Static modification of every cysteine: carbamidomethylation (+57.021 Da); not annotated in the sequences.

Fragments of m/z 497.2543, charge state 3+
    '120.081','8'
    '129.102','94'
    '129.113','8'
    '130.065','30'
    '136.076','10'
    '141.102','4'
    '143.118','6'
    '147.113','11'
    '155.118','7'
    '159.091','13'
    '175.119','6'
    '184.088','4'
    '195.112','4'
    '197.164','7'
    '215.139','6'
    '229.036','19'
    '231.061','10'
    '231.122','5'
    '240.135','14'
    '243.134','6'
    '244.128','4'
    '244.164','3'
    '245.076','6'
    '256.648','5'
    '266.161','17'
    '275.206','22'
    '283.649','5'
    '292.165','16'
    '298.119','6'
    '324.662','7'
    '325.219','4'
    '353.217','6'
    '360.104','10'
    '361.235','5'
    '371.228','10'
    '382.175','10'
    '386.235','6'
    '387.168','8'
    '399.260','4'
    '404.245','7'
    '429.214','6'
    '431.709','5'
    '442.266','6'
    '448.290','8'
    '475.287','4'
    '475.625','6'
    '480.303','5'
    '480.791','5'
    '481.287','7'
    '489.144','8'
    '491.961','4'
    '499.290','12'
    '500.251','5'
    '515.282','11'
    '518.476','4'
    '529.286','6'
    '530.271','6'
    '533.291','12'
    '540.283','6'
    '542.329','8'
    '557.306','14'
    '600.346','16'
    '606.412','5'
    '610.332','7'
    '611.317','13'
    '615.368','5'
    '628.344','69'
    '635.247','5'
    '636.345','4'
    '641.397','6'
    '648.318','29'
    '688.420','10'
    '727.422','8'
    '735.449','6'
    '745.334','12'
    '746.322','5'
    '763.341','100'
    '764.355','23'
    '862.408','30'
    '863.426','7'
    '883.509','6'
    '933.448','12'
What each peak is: 147.11 y1; 275.21 y2; 404.25 y3; 533.29 y4; 648.32 y5; 324.66 y5^2; 763.34 y6; 382.18 y6^2; 862.41 y7; 431.71 y7^2; 933.45 y8; 371.23 b3; 557.31 b4; 628.34 b5; 129.10 y1-H2O; 386.24 y3-H2O; 515.28 y4-H2O; 745.33 y6-H2O; 746.32 y6-NH3; 353.22 b3-H2O; 540.28 b4-NH3; 610.33 b5-H2O; 611.32 b5-NH3; 600.35 a5; 215.14 int(LE-CO); 231.06 int(DD); 243.13 int(LE); 245.08 int(DE); 360.10 int(DDE); 429.21 int(LEW); 489.14 int(DDEE); 500.25 int(LEWA); 159.09 immonium W
Leading candidate: KLEWAVDDEEKK
How sure: 99%
Calculated monoisotopic mass: 1488.7460 Da; Error: -3.3 ppm; Intensity explained: 61%; Cleavages seen: 9 of 11; From protein: PH and SEC7 domain-containing protein 3 (PSD3, Q9NYI0); Protein positions: 735-746; Species: Homo sapiens; Precursor neutral mass: 1488.741 Da

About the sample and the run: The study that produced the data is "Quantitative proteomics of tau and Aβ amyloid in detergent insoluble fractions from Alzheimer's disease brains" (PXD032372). Sample species: Homo sapiens. Experimental condition: material: frontal cortex; clinical group: Alzheimer's disease. Proteins were cut into peptides with Lys-N. Spectra were acquired by HCD fragmentation; the instrument was Orbitrap Eclipse.